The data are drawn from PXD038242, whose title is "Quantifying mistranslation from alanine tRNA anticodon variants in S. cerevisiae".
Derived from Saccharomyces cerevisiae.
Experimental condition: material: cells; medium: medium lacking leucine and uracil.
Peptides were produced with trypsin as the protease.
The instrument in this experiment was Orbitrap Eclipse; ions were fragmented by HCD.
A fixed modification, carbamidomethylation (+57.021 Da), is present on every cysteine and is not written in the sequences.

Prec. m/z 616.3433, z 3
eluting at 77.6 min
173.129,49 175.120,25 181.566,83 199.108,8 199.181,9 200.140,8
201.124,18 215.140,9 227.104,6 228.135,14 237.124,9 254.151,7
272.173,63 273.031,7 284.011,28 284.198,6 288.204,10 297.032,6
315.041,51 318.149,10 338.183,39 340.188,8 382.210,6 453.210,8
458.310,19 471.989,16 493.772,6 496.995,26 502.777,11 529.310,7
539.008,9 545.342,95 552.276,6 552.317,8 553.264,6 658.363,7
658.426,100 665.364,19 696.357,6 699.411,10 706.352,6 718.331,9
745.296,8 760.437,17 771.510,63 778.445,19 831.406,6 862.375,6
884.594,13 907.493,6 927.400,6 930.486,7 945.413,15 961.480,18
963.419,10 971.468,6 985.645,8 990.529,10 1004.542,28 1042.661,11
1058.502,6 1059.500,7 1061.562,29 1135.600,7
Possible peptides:
1) SLGGGTGSGMGTLLISK(ac)IR, very strong
Modifications: acetylation on K17
Calculated monoisotopic mass: 1845.9982 Da
Cleavages seen: 10 of 18
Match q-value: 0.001
Measured neutral mass: 1846.008 Da
Specificity: one end was not made by the enzyme
Order taken from the database: S1-L2, G3-M10
Assigned peaks:
173.129,49(a2) 175.120,25(y1) 181.566,83(unassigned) 199.108,8(unassigned) 199.181,9(unassigned) 200.140,8(unassigned)
201.124,18(b2) 215.140,9(unassigned) 227.104,6(unassigned) 228.135,14(internal LGG) 237.124,9(unassigned) 254.151,7(unassigned)
272.173,63(unassigned) 273.031,7(unassigned) 284.011,28(unassigned) 284.198,6(unassigned) 288.204,10(y2) 297.032,6(unassigned)
315.041,51(unassigned) 318.149,10(unassigned) 338.183,39(unassigned) 340.188,8(unassigned) 382.210,6(unassigned) 453.210,8(unassigned)
458.310,19(y3) 471.989,16(unassigned) 493.772,6(unassigned) 496.995,26(unassigned) 502.777,11(unassigned) 529.310,7(unassigned)
539.008,9(unassigned) 545.342,95(y4) 552.276,6(unassigned) 552.317,8(unassigned) 553.264,6(unassigned) 658.363,7(unassigned)
658.426,100(y5) 665.364,19(unassigned) 696.357,6(unassigned) 699.411,10(unassigned) 706.352,6(unassigned) 718.331,9(unassigned)
745.296,8(unassigned) 760.437,17(unassigned) 771.510,63(y6) 778.445,19(unassigned) 831.406,6(unassigned) 862.375,6(b11)
884.594,13(y7) 907.493,6(unassigned) 927.400,6(unassigned) 930.486,7(unassigned) 945.413,15(b12-H2O) 961.480,18(unassigned)
963.419,10(b12) 971.468,6(unassigned) 985.645,8(y8) 990.529,10(unassigned) 1004.542,28(unassigned) 1042.661,11(y9)
1058.502,6(b13-H2O) 1059.500,7(b13-H2O 13C) 1061.562,29(unassigned) 1135.600,7(unassigned)